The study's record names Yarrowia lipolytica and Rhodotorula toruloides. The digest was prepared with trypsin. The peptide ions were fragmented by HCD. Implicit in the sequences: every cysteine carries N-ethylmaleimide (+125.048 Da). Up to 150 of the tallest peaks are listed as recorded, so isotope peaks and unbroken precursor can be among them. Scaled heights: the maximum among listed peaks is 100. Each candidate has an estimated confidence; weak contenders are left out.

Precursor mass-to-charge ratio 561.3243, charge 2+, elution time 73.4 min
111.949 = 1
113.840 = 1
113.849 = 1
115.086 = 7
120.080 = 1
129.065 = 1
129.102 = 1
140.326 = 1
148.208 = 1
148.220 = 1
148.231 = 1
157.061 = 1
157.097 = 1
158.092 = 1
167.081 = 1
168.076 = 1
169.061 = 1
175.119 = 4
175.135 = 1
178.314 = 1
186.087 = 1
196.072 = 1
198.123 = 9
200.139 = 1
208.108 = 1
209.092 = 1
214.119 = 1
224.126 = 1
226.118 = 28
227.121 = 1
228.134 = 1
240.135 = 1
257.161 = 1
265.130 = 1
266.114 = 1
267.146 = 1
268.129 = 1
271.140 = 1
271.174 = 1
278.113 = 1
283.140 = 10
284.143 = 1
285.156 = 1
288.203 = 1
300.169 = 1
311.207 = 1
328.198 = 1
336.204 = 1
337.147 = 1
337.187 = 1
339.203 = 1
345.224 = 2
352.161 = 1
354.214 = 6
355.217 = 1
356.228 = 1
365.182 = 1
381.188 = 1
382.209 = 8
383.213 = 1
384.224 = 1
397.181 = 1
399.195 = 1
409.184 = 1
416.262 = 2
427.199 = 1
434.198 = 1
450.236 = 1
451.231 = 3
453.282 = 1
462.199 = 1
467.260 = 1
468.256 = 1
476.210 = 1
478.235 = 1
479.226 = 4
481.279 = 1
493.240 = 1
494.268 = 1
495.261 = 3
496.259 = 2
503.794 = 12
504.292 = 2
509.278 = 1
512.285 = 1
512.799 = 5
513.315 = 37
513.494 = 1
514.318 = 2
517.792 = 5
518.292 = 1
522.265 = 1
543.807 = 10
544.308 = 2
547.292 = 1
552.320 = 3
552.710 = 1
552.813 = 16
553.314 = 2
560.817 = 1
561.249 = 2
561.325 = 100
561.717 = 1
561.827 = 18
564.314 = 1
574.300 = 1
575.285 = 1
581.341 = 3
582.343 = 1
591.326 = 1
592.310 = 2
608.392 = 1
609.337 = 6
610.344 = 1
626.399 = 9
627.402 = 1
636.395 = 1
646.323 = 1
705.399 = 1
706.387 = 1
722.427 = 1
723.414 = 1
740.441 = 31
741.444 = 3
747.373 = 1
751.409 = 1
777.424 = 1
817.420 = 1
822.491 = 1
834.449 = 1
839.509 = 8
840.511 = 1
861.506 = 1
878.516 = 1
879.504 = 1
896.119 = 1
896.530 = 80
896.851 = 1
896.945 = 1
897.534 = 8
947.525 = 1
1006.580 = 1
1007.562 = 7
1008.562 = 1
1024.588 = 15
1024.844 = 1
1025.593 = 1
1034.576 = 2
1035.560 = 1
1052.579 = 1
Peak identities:
| m/z | ion |
|---|---|
| 561.325 | p++ |
| 896.530 | y9+ |
| 513.315 | y5+ |
| 740.441 | y7+ |
| 226.118 | b2+ |
| 561.827 | p++ iso1 |
| 552.813 | p-NH3++ |
| 1024.588 | y10+ |
| 283.140 | b3+ |
| 198.123 | a2+ |
| 626.399 | y6+ |
| 839.509 | y8+ |
| 897.534 | y9+ iso1 |
| 382.209 | b4+ |
| 1007.562 | y10-NH3+ |
| 354.214 | a4+ |
| 609.337 | b6+ |
| 512.799 | y10++ |
| 175.119 | y1+ |
| 479.226 | b5-NH3+ |
| 552.320 | p-H2O++ |
| 741.444 | y7+ iso1 |
| 581.341 | a6+ |
| 553.314 | p-NH3++ iso1 |
| 514.318 | y5+ iso1 |
| 592.310 | b6-NH3+ |
| 345.224 | y3+ |
| 416.262 | y4+ |
| 285.156 | internal QGV |
| 1025.593 | y10+ iso1 |
| 879.504 | y9-NH3+ |
| 723.414 | y7-NH3+ |
| 186.087 | internal QG |
| 271.140 | internal GVN |
| 365.182 | b4-NH3+ |
| 257.161 | y5++ |
| 627.402 | y6+ iso1 |
| 840.511 | y8+ iso1 |
| 339.203 | internal LPAG |
| 227.121 | b2+ iso1 |
| 1008.562 | y10-NH3+ iso1 |
| 834.449 | b9+ |
| 947.525 | b10+ |
| 129.065 | internal AG |
| 158.092 | y1-NH3+ |
| 384.224 | internal GVNL |
| 328.198 | y3-NH3+ |
| 209.092 | b2-NH3+ |
| 266.114 | b3-NH3+ |
| 214.119 | internal VN |
| 706.387 | b7+ |
| 200.139 | internal NL-CO |
| 284.143 | b3+ iso1 |
| 383.213 | b4+ iso1 |
| 591.326 | b6-H2O+ |
| 822.491 | y8-NH3+ |
| 777.424 | b8+ |
| 288.203 | y2+ |
| 399.195 | internal QGVN |
| 265.130 | b3-H2O+ |
| 271.174 | y2-NH3+ |
| 582.343 | a6+ iso1 |
| 129.102 | internal GV-CO |
| 208.108 | b2-H2O+ |
| 157.097 | internal GV |
| 610.344 | b6+ iso1 |
| 355.217 | a4+ iso1 |
| 817.420 | b9-NH3+ |
| 228.134 | internal NL |
Peptide call: PQGVNLPAGIR
Confidence: 0.99
Other contenders: -
Mods: none | Molecular formula: C49H84N16O14 | Monoisotopic mass: 1120.6353 Da | Precursor mass error: -1.1 ppm | Backbone bonds with an ion: 10 of 10 | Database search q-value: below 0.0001 | Cleavage: one end was not made by the enzyme